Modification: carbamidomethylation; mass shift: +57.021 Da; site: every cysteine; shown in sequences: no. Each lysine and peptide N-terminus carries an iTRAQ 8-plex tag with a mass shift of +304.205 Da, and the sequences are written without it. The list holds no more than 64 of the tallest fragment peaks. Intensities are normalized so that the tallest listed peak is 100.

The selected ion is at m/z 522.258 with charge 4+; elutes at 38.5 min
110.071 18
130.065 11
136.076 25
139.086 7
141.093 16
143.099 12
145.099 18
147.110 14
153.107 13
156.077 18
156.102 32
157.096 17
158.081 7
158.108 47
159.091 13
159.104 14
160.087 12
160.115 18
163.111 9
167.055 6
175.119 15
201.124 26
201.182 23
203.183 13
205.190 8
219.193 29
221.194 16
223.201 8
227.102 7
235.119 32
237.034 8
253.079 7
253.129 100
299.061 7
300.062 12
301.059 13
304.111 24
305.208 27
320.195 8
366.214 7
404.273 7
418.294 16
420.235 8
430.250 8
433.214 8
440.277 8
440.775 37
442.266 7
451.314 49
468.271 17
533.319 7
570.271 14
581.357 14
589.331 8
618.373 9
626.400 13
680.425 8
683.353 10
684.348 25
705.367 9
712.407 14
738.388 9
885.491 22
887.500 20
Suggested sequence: YTDLGDGTFELHNSGR, probability 90%
Bond coverage: 7 of 15
Protein match: Lipocalin/cytosolic fatty-acid binding domain-containing protein (C7M84_008704, A0A3R7QN91)
Species: Penaeus vannamei
Residues the ladder does not order: T2-D3, L4-E10, S14-G15
What each peak is: imm. H 110.07 | imm. Y 136.08 | y3++ 160.09 | y1 175.12 | y4 433.21 | a1 440.28 | b1 468.27 | y5 570.27 | y6 683.35 | b3 684.35

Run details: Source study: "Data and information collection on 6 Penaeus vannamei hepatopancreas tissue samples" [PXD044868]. organism=Penaeus vannamei. The protease here was trypsin. Measured on Q Exactive HF.